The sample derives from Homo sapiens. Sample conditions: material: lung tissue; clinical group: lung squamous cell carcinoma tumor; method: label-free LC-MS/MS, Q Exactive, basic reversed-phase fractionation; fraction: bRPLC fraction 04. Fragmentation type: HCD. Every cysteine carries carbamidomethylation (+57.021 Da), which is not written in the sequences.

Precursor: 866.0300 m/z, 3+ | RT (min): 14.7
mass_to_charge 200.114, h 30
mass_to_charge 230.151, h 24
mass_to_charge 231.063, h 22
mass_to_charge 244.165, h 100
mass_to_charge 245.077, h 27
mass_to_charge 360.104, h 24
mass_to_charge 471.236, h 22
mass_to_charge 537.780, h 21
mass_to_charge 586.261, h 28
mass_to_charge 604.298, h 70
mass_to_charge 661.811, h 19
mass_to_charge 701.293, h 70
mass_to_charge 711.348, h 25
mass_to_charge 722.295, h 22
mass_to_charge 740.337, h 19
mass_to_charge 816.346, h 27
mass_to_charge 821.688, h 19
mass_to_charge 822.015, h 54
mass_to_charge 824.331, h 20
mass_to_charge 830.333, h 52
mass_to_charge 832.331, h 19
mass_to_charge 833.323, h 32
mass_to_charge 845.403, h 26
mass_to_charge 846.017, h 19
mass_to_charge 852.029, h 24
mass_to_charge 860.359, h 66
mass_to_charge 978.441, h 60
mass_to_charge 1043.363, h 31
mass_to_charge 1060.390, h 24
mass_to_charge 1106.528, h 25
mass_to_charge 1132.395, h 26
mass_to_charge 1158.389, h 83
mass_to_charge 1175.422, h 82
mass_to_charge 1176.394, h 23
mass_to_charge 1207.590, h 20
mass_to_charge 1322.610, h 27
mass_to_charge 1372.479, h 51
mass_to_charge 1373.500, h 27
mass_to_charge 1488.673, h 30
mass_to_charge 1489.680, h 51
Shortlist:
  [+43.0058]-RAAEDDEDDDVDTKKQKTDEDD: near certain, 99%
Calculated mass: 2595.0692 Da | Backbone bonds with an ion: 12 of 21 | Protein match: Prothymosin alpha (PTMA, P06454) | Order taken from the database: A2-E4, K15-Q16, K17-D22
Matched peaks:
mass_to_charge 200.114, h 30, id b1
mass_to_charge 230.151, h 24, id int. TK
mass_to_charge 231.063, h 22, id y2-H2O
mass_to_charge 244.165, h 100, id unknown
mass_to_charge 245.077, h 27, id int. ED
mass_to_charge 360.104, h 24, id y3-H2O
mass_to_charge 471.236, h 22, id b4
mass_to_charge 537.780, h 21, id unknown
mass_to_charge 586.261, h 28, id b5
mass_to_charge 604.298, h 70, id y10^2
mass_to_charge 661.811, h 19, id y11^2
mass_to_charge 701.293, h 70, id b6
mass_to_charge 711.348, h 25, id y12^2
mass_to_charge 722.295, h 22, id y6
mass_to_charge 740.337, h 19, id unknown
mass_to_charge 816.346, h 27, id unknown
mass_to_charge 821.688, h 19, id unknown
mass_to_charge 822.015, h 54, id unknown
mass_to_charge 824.331, h 20, id unknown
mass_to_charge 830.333, h 52, id b7
mass_to_charge 832.331, h 19, id y7-H2O
mass_to_charge 833.323, h 32, id y7-NH3
mass_to_charge 845.403, h 26, id unknown
mass_to_charge 846.017, h 19, id unknown
mass_to_charge 852.029, h 24, id unknown
mass_to_charge 860.359, h 66, id prec-NH3^3
mass_to_charge 978.441, h 60, id y8
mass_to_charge 1043.363, h 31, id b9-NH3
mass_to_charge 1060.390, h 24, id b9
mass_to_charge 1106.528, h 25, id y9
mass_to_charge 1132.395, h 26, id unknown
mass_to_charge 1158.389, h 83, id b10-NH3
mass_to_charge 1175.422, h 82, id b10
mass_to_charge 1176.394, h 23, id unknown
mass_to_charge 1207.590, h 20, id y10
mass_to_charge 1322.610, h 27, id y11
mass_to_charge 1372.479, h 51, id b12-NH3
mass_to_charge 1373.500, h 27, id unknown
mass_to_charge 1488.673, h 30, id unknown
mass_to_charge 1489.680, h 51, id unknown